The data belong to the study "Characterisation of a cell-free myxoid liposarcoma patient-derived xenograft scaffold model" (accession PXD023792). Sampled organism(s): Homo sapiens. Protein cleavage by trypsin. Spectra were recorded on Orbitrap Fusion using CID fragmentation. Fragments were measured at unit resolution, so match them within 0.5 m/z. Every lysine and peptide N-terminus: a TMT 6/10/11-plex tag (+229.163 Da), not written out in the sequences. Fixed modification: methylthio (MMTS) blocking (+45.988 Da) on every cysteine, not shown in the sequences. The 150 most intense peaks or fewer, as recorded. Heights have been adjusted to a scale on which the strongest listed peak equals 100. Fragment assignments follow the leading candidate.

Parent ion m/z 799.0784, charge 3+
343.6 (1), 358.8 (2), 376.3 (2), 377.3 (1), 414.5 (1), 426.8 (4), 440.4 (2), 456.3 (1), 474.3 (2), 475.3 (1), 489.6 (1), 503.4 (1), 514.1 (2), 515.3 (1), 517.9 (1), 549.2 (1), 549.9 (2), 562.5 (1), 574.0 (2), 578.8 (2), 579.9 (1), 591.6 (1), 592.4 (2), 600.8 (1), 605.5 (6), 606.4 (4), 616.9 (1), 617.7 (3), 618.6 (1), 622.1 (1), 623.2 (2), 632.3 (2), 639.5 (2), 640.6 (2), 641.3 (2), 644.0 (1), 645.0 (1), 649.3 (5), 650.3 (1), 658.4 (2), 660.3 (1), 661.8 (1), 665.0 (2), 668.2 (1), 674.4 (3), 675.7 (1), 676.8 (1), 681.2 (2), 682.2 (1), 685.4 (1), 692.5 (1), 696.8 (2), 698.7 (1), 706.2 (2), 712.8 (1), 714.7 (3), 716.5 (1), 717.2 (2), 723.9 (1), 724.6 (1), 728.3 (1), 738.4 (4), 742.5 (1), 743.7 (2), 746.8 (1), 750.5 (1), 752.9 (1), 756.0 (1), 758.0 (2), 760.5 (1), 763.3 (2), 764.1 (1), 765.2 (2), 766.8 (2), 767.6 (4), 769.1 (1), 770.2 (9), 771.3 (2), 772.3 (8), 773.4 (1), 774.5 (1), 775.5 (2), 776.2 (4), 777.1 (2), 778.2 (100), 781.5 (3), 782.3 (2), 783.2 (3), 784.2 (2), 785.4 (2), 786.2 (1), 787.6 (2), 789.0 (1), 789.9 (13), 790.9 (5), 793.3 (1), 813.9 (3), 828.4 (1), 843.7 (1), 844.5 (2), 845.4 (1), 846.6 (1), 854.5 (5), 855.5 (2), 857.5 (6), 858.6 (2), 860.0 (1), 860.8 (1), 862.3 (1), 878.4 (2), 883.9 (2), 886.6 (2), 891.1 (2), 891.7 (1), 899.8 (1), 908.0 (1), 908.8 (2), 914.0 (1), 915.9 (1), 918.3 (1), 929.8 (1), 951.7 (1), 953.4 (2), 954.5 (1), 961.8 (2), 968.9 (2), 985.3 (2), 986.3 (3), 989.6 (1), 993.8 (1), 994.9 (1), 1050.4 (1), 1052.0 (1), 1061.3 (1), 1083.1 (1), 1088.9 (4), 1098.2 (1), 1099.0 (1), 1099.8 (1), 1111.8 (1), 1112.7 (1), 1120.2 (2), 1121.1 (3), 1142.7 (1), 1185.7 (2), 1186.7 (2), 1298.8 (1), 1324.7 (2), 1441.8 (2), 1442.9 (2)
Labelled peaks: [(857.5, "y7"), (985.3, "y8"), (1185.7, "y10"), (706.2, "b8 2+"), (961.8, "b12 2+"), (770.2, "b9 2+ or y6"), (858.6, "y7 M+1"), (1186.7, "y10 M+1")]
Possible peptides:
- EKYM(ox)ALSLQSFCPTTR	99%
Elemental formula: C99[13C]8H173N23[15N]2O30S3
Precursor mass error: -0.7 ppm
Explained intensity: 7%
Backbone bonds with an ion: 4 of 15
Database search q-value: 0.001
Protein match: AMP deaminase 2 (AMPD2, Q01433)
Organism: Homo sapiens
Precursor neutral mass: 2394.213 Da
Stretches of unproven order: E1-L6, S7-L8, S10-C12, P13-R16